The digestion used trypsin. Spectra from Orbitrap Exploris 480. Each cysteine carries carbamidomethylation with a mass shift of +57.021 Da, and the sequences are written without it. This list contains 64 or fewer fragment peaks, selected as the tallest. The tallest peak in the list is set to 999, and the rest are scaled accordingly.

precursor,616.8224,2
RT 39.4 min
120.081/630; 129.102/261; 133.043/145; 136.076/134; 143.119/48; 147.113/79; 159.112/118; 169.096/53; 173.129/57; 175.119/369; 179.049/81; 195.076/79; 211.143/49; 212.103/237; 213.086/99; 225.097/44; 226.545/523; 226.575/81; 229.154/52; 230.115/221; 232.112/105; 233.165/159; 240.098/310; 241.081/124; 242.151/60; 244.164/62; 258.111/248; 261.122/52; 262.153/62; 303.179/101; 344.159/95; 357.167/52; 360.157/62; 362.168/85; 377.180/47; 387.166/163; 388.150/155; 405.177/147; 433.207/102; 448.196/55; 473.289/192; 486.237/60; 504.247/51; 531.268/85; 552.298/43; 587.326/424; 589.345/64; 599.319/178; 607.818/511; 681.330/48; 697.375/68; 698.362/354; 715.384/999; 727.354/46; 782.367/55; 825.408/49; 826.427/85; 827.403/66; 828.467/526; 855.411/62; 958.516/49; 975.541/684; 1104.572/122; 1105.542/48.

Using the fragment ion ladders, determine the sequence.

Neutral precursor mass: 1231.630 Da, from m/z 616.8224 at charge 2+.

y series from the C-terminal end, starting value H2O + H+ (19.018):
y1 175.119: +156.101 = R
y2 303.179: +128.060 = Q
y4 473.289: +170.110 = maybe A + V, or G + L/I; order not shown
y5 587.326: +114.037 = N
y6 715.384: +128.058 = Q
y7 828.467: +113.083 = L/I
y8 975.541: +147.074 = F
y9 1104.572: +129.031 = E
Subtract the last y ion from the whole peptide (MH+): 128.07 = Q

b ladder, read from the N-terminal end, beginning with a proton (1.007):
b2 258.111: +257.104 = maybe A + W, or E + Q; order not shown
b3 405.177: +147.066 = F

Combined: QEFLQN[170.110 Da]QR. These steps give only the mass of each gap. L = Leu or Ile.

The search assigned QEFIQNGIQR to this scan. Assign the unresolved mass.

The gap of 170.110 is GI, calculated 170.106.
The peptide's calculated mass is 1231.631 Da.

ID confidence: 99%
Peaks accounted for: 120.081 is imm(F); 175.119 is y(1)+; 230.115 is a(2)+; 240.098 is b(2)-H2O+; 241.081 is b(2)-NH3+; 242.151 is int IQ; 258.111 is b(2)+; 303.179 is y(2)+; 377.180 is a(3)+; 387.166 is b(3)-H2O+; 388.150 is b(3)-NH3+; 405.177 is b(3)+; 473.289 is y(4)+; 587.326 is y(5)+; 607.818 is p-H2O++; 698.362 is y(6)-NH3+; 715.384 is y(6)+; 828.467 is y(7)+; 958.516 is y(8)-NH3+; 975.541 is y(8)+; 1104.572 is y(9)+